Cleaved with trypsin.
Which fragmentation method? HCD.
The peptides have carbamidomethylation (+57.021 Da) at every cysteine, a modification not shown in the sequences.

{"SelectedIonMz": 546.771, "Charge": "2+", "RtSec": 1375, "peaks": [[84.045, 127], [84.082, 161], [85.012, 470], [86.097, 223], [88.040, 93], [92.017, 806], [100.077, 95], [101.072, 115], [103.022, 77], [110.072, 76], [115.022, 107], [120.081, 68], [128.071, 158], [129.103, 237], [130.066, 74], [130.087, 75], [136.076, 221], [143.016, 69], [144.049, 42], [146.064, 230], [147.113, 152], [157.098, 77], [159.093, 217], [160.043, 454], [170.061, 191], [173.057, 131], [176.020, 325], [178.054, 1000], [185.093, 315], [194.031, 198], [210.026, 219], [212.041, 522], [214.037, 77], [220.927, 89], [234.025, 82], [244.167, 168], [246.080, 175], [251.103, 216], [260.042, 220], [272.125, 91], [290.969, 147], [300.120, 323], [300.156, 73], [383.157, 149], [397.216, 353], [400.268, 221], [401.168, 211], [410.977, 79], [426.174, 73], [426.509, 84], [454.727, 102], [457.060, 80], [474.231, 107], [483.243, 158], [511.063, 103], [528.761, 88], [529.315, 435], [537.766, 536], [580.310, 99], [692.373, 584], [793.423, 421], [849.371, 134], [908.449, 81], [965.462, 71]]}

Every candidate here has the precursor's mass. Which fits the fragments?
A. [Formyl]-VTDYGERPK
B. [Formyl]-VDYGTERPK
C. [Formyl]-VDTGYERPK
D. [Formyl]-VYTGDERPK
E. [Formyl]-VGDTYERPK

Option E. Matched b and y ions per candidate: 8 for A, 8 for B, 10 for C, 8 for D and 16 for E.

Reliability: fairly high, 90%
Peaks accounted for: y5 692.373, precursor-H2O 2+ 537.766, y4 529.315, y6 793.423, y6 2+ 397.216, b3 300.120, b2 185.093, y1-H2O 129.103, y3 400.268, immonium Y 136.076, b4 401.168, y2 244.167, immonium K-NH3 84.082, y8 2+ 483.243, b1 128.071, y1 147.113, b4-H2O 383.157, b7 849.371, immonium E-H2O 84.045, y8-H2O 2+ 474.231, y7 2+ 454.727, a1 100.077, immonium D 88.040, a3 272.125, y7 908.449, a2 157.098, y1-NH3 130.087, y8 965.462